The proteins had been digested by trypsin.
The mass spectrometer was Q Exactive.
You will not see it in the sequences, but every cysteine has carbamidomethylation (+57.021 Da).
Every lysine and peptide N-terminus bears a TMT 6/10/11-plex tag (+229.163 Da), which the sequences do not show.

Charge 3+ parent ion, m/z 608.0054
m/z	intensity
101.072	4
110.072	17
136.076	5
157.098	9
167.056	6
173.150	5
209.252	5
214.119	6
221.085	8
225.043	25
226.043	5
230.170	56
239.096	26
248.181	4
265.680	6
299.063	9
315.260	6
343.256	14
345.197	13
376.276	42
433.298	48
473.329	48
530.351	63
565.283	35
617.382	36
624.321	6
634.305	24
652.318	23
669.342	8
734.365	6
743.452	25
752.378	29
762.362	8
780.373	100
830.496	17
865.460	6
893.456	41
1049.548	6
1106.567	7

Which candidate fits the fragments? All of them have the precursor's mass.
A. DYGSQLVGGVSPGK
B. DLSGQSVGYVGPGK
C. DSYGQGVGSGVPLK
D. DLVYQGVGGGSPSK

A: DYGSQLVGGVSPGK. Matched b and y ions: 13 for A, 5 for B, 4 for C and 2 for D.

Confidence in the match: confident
What each peak is:
m/z 376.276: y1
m/z 433.298: y2
m/z 530.351: y3
m/z 265.680: y3^2+
m/z 617.382: y4
m/z 830.496: y7
m/z 345.197: b1
m/z 565.283: b3
m/z 652.318: b4
m/z 780.373: b5
m/z 893.456: b6
m/z 1049.548: b8
m/z 1106.567: b9
m/z 634.305: b4-H2O
m/z 762.362: b5-H2O
m/z 624.321: a4
m/z 752.378: a5
m/z 865.460: a6
m/z 157.098: internal-VG
m/z 214.119: internal-VGG
m/z 101.072: imm. Q
m/z 136.076: imm. Y
m/z 230.170: tag ion